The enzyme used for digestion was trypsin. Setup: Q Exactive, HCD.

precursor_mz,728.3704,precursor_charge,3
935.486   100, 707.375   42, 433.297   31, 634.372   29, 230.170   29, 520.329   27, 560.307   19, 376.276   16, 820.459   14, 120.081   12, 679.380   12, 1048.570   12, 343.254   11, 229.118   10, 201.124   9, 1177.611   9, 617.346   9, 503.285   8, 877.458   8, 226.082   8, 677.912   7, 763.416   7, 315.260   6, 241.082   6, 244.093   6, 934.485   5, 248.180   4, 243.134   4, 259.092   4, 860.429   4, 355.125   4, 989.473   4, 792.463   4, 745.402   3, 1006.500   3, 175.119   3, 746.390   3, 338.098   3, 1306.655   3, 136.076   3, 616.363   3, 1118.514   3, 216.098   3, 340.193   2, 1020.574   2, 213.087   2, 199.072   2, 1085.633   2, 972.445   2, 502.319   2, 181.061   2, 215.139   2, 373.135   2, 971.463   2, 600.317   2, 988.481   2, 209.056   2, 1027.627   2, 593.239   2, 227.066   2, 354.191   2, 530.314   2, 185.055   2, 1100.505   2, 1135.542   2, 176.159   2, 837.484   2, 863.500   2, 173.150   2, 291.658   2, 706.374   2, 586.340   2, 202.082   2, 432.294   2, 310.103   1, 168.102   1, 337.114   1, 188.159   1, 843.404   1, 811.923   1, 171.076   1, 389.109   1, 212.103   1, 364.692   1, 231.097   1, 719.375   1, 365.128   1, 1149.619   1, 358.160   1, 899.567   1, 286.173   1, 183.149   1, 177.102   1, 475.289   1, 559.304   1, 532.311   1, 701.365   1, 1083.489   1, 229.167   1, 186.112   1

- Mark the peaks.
  376.276 y_1 +K[TMT6plex]
433.297 y_2 +G
520.329 y_3 +S
634.372 y_4 +N
763.416 y_5 +E
877.458 y_6 +N
1006.500 y_7 +E
1135.542 y_8 +E
343.254 b_1 +[TMT6plex]-I
503.285 b_2 +C[Carbamidomethyl]
560.307 b_3 +G
707.375 b_4 +F
820.459 b_5 +L
935.486 b_6 +D
1048.570 b_7 +I
1177.611 b_8 +E
1306.655 b_9 +E
502.319 y_3-H2O
616.363 y_4-H2O
617.346 y_4-NH3
745.402 y_5-H2O
746.390 y_5-NH3
860.429 y_6-NH3
988.481 y_7-H2O
989.473 y_7-NH3
1118.514 y_8-NH3
315.260 a_1
475.289 a_2
532.311 a_3
679.380 a_4
792.463 a_5
1020.574 a_7
1149.619 a_8
201.124 internal LD-CO
202.082 internal NS
215.139 internal IE-CO
216.098 internal EN-CO
226.082 internal EN-H2O
229.118 internal LD
231.097 internal EE-CO
241.082 internal EE-H2O
243.134 internal IE
244.093 internal EN
259.092 internal EE
355.125 internal EEN-H2O
358.160 internal DIE
365.128 internal C[Carbamidomethyl]GF
373.135 internal EEN
120.081 Imm-F
230.170 cleaved tag

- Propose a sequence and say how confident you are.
  [TMT6plex]-IC[Carbamidomethyl]GFLDIEENENSGK[TMT6plex]
Reliability: near certain
Other possibilities: none close

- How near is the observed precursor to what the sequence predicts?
  The theoretical m/z is 728.3733, which gives an error of -4.0 ppm.